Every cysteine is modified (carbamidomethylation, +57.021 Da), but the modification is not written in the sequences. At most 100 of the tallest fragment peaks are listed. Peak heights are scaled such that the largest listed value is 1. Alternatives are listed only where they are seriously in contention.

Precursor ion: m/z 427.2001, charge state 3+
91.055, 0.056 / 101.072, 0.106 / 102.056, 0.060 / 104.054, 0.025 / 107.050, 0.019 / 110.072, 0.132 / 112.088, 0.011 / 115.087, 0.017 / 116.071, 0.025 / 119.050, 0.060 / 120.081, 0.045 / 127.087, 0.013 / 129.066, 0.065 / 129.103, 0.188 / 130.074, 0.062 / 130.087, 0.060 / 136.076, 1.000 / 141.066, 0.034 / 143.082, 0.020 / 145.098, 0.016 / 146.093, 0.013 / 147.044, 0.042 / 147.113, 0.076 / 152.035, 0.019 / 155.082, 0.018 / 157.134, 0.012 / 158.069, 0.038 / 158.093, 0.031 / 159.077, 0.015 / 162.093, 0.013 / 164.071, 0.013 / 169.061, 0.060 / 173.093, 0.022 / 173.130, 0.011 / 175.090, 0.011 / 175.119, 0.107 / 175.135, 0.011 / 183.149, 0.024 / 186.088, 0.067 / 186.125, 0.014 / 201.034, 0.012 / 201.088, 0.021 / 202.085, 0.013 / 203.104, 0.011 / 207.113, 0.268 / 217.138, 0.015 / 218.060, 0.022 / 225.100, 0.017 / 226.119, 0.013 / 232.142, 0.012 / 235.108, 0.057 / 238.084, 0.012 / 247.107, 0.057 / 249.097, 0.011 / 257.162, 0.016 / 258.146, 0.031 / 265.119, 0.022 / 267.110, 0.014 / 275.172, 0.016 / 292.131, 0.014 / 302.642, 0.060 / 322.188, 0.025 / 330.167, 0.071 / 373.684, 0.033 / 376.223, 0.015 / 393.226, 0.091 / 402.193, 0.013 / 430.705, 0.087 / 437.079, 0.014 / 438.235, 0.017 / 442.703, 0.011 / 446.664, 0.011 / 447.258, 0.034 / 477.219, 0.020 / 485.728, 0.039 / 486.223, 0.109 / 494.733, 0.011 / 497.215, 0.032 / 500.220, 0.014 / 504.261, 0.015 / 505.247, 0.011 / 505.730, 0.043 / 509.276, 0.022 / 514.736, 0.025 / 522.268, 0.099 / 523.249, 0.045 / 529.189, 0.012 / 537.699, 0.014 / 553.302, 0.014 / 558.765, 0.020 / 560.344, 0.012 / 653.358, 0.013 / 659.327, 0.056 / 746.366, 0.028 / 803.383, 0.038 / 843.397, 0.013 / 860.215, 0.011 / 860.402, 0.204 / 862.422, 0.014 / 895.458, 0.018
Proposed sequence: YAGQGGSHEAFR
Estimated confidence: firm
Modified residues: none; Calculated monoisotopic mass: 1278.5741 Da; Intensity explained: 65%; Cleavages seen: 11 of 11; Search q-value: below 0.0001; Species: Echinococcus multilocularis
Fragment annotation:
- 101.072: immonium Q
- 102.056: immonium E
- 110.072: immonium H
- 112.088: immonium R-NH3
- 120.081: immonium F
- 129.066: internal AG
- 136.076: immonium Y
- 158.093: y1-NH3
- 173.093: internal EA-CO
- 175.119: y1
- 186.088: internal GQ
- 201.088: internal EA
- 207.113: a2
- 225.100: internal SH
- 235.108: b2
- 249.097: internal HE-H2O
- 267.110: internal HE
- 292.131: b3
- 322.188: y2
- 330.167: y5 2+
- 373.684: y6 2+
- 393.226: y3
- 402.193: y7 2+
- 430.705: y8 2+
- 485.728: y9-H2O 2+
- 486.223: y9-NH3 2+
- 494.733: y9 2+
- 504.261: y4-H2O
- 505.247: y4-NH3
- 514.736: y10-NH3 2+
- 522.268: y4
- 523.249: y10 2+
- 558.765: y11 2+
- 659.327: y5
- 746.366: y6
- 803.383: y7
- 860.402: y8

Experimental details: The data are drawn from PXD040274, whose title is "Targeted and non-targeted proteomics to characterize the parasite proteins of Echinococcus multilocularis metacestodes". Origin (species): Echinococcus multilocularis. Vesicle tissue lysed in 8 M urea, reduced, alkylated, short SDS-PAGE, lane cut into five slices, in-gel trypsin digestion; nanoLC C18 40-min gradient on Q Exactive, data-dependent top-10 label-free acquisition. The sample: material: metacestode vesicle tissue; method: nanoLC C18, Q Exactive, data-dependent label-free. Protein cleavage by trypsin. The experiment used HCD for fragmentation.